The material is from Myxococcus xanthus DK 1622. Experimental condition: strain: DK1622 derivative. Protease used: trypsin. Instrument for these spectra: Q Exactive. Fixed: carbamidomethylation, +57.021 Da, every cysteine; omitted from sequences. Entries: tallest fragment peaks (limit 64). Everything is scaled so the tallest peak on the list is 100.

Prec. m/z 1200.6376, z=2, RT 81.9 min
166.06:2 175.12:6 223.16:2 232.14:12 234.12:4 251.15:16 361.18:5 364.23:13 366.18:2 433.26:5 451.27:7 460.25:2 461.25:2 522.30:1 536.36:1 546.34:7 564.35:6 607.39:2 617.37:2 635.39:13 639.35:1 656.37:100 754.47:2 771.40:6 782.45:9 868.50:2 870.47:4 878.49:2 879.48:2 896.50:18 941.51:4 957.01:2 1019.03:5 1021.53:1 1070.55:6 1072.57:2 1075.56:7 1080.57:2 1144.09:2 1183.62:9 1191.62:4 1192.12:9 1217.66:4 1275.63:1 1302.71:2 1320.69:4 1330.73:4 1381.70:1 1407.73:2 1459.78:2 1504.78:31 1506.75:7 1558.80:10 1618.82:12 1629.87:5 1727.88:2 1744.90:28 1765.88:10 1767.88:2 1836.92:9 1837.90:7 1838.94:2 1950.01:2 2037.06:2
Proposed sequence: LHLSLAFNPSHLEAVDPVVEGR (high, 99%)
Elemental formula: C108H170N30O32
Calculated mass: 2399.2597 Da
Matched intensity: 88%
Bond coverage: 20 of 21
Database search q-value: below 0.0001
From protein: oxoglutarate dehydrogenase (succinyl-transferring) (sucA, Q1CZK3)
Position in protein: 329-350
Organism: Myxococcus xanthus
Measured neutral mass: 2399.261 Da
Marked peaks: 175.12 y1, 223.16 a2, 232.14 y2, 251.15 b2, 361.18 y3, 364.23 b3, 433.26 b4-H2O, 451.27 b4, 460.25 y4, 536.36 a5, 546.34 b5-H2O, 564.35 b5, 607.39 a6, 617.37 b6-H2O, 635.39 b6, 639.35 y6-NH3, 656.37 y6, 771.40 y7, 782.45 b7, 868.50 a8, 870.47 y8, 878.49 b8-H2O, 896.50 b8, 941.51 y9, 1019.03 y19++, 1070.55 y10, 1075.56 y20++, 1144.09 y21++, 1183.62 y11, 1191.62 prec-H2O++, 1192.12 prec-NH3++, 1320.69 y12, 1330.73 b12, 1407.73 y13, 1459.78 b13, 1504.78 y14, 1618.82 y15, 1629.87 b15, 1727.88 b16-NH3, 1744.90 b16, 1765.88 y16, 1836.92 y17, 1950.01 y18, 2037.06 y19